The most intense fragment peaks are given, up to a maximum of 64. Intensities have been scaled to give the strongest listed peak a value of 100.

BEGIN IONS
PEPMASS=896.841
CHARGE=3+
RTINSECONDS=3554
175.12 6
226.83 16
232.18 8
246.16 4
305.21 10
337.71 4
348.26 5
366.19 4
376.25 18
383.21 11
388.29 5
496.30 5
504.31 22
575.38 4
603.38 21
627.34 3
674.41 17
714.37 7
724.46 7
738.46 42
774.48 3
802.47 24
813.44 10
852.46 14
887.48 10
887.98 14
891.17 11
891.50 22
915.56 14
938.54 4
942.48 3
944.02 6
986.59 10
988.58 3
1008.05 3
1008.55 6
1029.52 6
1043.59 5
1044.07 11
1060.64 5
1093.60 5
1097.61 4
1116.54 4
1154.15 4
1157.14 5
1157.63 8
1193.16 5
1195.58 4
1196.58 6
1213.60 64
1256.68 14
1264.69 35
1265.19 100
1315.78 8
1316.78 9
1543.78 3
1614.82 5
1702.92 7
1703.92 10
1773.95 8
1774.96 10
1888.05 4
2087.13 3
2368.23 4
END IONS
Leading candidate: [TMTpro]-AQVAQIAGK[TMTpro]PSSEVSMIHAR, very high
Modified residues: a TMTpro tag on the N-terminus and a TMTpro tag on K9
Chemical formula: C104[13C]14H200N30[15N]4O34S
Theoretical neutral mass: 2687.5038 Da
Share of listed intensity explained: 61%
Bonds covered: 18 of 19
Precursor neutral mass: 2687.501 Da
Residues the ladder does not order: G8-K9
Peak annotations: [(1213.60, "y11"), (738.46, "b9++"), (802.47, "b5"), (504.31, "b2"), (891.50, "parent-NH3+++ isotope"), (603.38, "b3"), (376.25, "b1"), (674.41, "b4"), (915.56, "b6"), (887.98, "y14++ isotope"), (383.21, "y3"), (891.17, "parent-NH3+++"), (1703.92, "y13 isotope"), (1774.96, "y14 isotope"), (887.48, "y14++"), (305.21, "whole tag"), (813.44, "y7"), (986.59, "b7"), (1773.95, "y14"), (1157.63, "y19++ isotope"), (1702.92, "y13"), (714.37, "y6"), (944.02, "y15++"), (175.12, "y1"), (1008.55, "y16++ isotope"), (1029.52, "y9"), (348.26, "a1"), (496.30, "y4"), (1157.14, "y19++"), (575.38, "a3"), (1116.54, "y10"), (938.54, "b13++"), (246.16, "y2"), (1195.58, "y11-H2O"), (366.19, "y3-NH3"), (627.34, "y5"), (774.48, "a5"), (1008.05, "y16++"), (942.48, "y8")]

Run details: Enzyme used for proteolysis: trypsin. The spectra were recorded on Orbitrap Fusion Lumos.